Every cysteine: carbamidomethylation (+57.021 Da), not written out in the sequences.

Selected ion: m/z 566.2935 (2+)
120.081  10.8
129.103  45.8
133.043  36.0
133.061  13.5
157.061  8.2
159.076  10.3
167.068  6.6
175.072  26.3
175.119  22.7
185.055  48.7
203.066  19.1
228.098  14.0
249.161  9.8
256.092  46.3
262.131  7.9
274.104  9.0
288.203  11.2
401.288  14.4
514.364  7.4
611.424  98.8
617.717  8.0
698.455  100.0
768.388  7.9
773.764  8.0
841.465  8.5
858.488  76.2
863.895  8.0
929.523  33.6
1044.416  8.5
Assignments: 175.12 (y1); 288.20 (y2); 401.29 (y3); 611.42 (y5); 698.46 (y6); 858.49 (y7); 929.52 (y8); 203.07 (b2); 274.10 (b3); 841.47 (y7-NH3); 185.06 (b2-H2O); 256.09 (b3-H2O); 175.07 (a2); 159.08 (internal SA); 133.04 (Imm-C(cam))
Suggested sequence: DSACSPLLLR
Confidence: very high, 99%
Could also be: n/a
Theoretical neutral mass: 1130.5754 Da; Mass error: -2.6 ppm; Intensity explained: 77%; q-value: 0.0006; Residues whose order the peaks leave open: D1-S2, P6-L7

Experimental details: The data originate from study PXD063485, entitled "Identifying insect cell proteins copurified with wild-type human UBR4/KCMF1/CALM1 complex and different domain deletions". Sample: Trichoplusia ni. Sample details: strain: High Five cells; material: purified recombinant human UBR4/KCMF1/CALM1 complex with copurified insect proteins; extract: HisTrap affinity and size-exclusion purification. Enzymatic digestion was performed using Asp-N. Tandem mass spectra were obtained on Orbitrap Exploris 480 by means of HCD fragmentation.